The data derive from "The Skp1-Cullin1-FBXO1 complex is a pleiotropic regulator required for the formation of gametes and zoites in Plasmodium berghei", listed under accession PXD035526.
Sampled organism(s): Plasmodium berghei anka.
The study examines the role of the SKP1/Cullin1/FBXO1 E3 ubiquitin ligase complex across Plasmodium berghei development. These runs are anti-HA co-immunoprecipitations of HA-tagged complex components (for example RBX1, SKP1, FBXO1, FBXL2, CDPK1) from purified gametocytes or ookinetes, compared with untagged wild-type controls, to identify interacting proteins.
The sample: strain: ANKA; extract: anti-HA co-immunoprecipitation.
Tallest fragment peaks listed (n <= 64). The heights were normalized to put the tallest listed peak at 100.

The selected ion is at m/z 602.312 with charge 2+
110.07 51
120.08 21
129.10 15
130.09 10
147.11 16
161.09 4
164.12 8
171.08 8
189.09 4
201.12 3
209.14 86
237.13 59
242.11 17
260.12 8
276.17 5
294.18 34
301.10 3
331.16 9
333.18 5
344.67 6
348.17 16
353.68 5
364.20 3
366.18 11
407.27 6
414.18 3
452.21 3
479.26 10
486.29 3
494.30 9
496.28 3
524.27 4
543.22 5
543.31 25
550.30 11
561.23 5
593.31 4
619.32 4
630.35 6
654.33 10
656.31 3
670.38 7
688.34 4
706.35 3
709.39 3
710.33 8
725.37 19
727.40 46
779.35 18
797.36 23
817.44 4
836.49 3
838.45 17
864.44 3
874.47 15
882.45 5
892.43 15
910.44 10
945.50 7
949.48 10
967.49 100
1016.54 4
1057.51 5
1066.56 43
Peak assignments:
ion	m/z
imm(H)	110.07
imm(F)	120.08
y1-18	129.10
y1-17	130.09
y1	147.11
int. SI	201.12
a2	209.14
b2	237.13
y2-18	276.17
y2	294.18
b3-18	348.17
b3	366.18
y3	407.27
b4	479.26
y4	494.30
b5	550.30
p-18^2	593.31
y5	654.33
b6	710.33
y6	725.37
b7-18	779.35
b7	797.36
y7	838.45
a8	882.45
b8-18	892.43
b8	910.44
y8-18	949.48
y8	967.49
b9	1057.51
y9	1066.56
Proposed sequence: HVEIAC[Carbamidomethyl]SIFK
ID confidence: 99%
Competing matches: none found
Modifications: carbamidomethylation on C6; Chemical formula: C54H86N14O15S; Intensity explained: 73%; Backbone bonds with an ion: 9 of 9; Order not fixed by the main ion series: none